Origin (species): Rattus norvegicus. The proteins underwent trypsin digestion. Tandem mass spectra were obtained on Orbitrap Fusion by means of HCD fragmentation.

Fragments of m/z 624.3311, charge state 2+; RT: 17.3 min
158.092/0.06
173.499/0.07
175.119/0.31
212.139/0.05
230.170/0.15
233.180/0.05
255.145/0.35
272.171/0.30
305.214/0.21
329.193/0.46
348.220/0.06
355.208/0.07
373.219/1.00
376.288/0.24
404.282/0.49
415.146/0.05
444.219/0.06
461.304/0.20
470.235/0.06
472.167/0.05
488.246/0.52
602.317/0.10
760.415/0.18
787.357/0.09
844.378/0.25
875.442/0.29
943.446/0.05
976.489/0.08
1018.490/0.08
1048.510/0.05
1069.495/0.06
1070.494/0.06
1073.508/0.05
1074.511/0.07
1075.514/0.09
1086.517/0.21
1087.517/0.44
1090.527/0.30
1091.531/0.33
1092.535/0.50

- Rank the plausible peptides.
  [TMTpro]-VGPSDDTPR
Chance of being right: 99%

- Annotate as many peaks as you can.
  * 158.092 = y1-NH3
* 175.119 = y1
* 255.145 = y2-NH3
* 272.171 = y2
* 305.214 = cleaved tag
* 355.208 = y3-H2O
* 373.219 = y3
* 376.288 = a1
* 404.282 = b1
* 415.146 = internal PSDD
* 461.304 = b2
* 470.235 = y4-H2O
* 488.246 = y4
* 760.415 = b5
* 787.357 = y7
* 844.378 = y8
* 875.442 = b6
* 976.489 = b7

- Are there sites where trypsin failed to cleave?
  None present.

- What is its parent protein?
  Phosphoinositide 3-kinase regulatory subunit 4 (Pik3r4, P0C0R5), residues 1310 to 1318.

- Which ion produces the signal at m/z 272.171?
  Identity of m/z 272.171: y2 - the last 2 residues (PR), charge 1+.